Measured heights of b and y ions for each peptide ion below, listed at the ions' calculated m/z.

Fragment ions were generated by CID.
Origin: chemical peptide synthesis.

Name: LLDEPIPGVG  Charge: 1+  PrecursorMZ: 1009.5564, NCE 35
329.182 130 y4
342.202 50 b3
471.245 70 b4
539.319 230 y6
568.298 130 b5
668.361 20 y7
681.382 839 b6
778.435 20 b7
783.388 10 y8
835.456 50 b8
934.524 999 b9

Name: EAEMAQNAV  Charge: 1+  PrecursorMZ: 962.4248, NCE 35
431.225 90 y4
461.170 20 b4
502.262 60 y5
532.207 80 b5
633.302 80 y6
660.266 240 b6
762.345 90 y7
774.309 240 b7
845.346 999 b8

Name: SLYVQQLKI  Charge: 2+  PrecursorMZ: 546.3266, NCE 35
201.123 150 b2
251.173 20 y4^2
260.197 200 y2
364.187 210 b3
373.281 70 y3
446.269 490 y7^2
463.255 240 b4
480.779 999 b8^2
501.340 150 y4
502.811 100 y8^2
591.314 80 b5
629.398 250 y5
719.372 50 b6
728.466 260 y6
832.456 529 b7
891.530 609 y7
960.551 210 b8

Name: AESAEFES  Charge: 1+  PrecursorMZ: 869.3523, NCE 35
288.119 10 b3
359.156 10 b4
382.161 20 y3
488.199 190 b5
511.203 40 y4
582.241 20 y5
635.267 460 b6
669.273 120 y6
764.310 999 b7

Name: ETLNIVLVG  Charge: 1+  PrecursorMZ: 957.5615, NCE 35
571.309 40 b5
670.377 120 b6
783.461 240 b7
882.529 999 b8

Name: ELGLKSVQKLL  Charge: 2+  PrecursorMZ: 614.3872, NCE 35
243.134 42 b2
245.186 64 y2
300.155 32 b3
364.221 21 b7^2
373.281 64 y3
408.271 21 y7^2
413.239 42 b4
428.250 74 b8^2
464.813 202 y8^2
492.298 85 b9^2
493.324 117 y9^2
501.340 64 y4
541.334 74 b5
548.840 999 b10^2
549.866 595 y10^2
600.408 42 y5
687.440 96 y6
727.435 53 b7
815.535 96 y7
855.493 202 b8
928.619 21 y8
983.588 202 b9
985.640 85 y9
1096.672 21 b10

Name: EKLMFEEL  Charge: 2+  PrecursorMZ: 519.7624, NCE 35
258.145 10 b2
261.145 170 y2
325.173 20 b5^2
371.229 40 b3
389.694 100 b6^2
390.187 160 y3
454.215 999 b7^2
455.241 230 y7^2
502.269 779 b4
537.255 380 y4
649.338 100 b5
668.296 90 y5
778.380 110 b6
781.380 210 y6
907.423 150 b7

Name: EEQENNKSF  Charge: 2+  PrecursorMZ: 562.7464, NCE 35
166.086 411 y1
253.118 529 y2
259.092 118 b2
369.674 118 y6^2
381.213 470 y3
387.151 59 b3
433.704 294 y7^2
480.207 999 b8^2
495.256 353 y4
498.225 823 y8^2
516.194 118 b4
609.299 470 y5
738.342 294 y6
866.400 235 y7
872.374 235 b7
959.406 646 b8

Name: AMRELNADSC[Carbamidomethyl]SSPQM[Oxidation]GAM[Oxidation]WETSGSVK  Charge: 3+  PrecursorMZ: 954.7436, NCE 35
390.235 27 y4
477.267 41 y5
488.229 27 b4
520.740 14 y9^2
578.314 96 y6
601.313 55 b5
658.286 68 y12^2
661.777 27 b12^2
707.357 96 y7
715.356 55 b6
722.316 14 y13^2
770.842 999 y14^2
774.333 27 b14^2
786.393 82 b7
814.358 192 y15^2
847.850 68 b15^2
857.874 82 y16^2
876.361 55 b16^2
893.436 233 y8
901.420 178 b8
911.879 96 b17^2
937.890 356 y17^2
981.406 68 y18^2
985.397 41 b18^2
988.452 55 b9
1038.919 55 y19^2
1040.472 150 y9
1074.438 41 y20^2
1078.437 41 b19^2
1111.509 68 y10
1131.459 68 y21^2
1142.958 68 b20^2
1148.482 96 b10
1168.530 164 y11
1193.482 55 b21^2
1235.514 96 b11
1236.998 68 b22^2
1252.522 14 y23^2
1265.509 14 b23^2
1315.566 68 y12
1322.546 383 b12
1358.559 55 b25^2
1443.624 14 y13
1540.677 110 y14
1547.658 27 b14

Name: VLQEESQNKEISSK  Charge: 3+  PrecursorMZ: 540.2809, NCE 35
213.160 143 b2
341.218 48 b3
434.261 16 y4
470.261 254 b4
510.770 79 y9^2
575.291 48 y10^2
639.812 222 y11^2
686.336 32 b6
703.842 999 y12^2
760.384 254 y13^2

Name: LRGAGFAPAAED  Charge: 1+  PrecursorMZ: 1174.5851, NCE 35
455.272 10 b5
502.214 140 y5
573.251 30 y6
602.341 50 b6
673.378 130 b7
770.431 20 b8
841.468 30 b9
905.400 40 y10
912.505 100 b10
1041.548 999 b11
1061.501 40 y11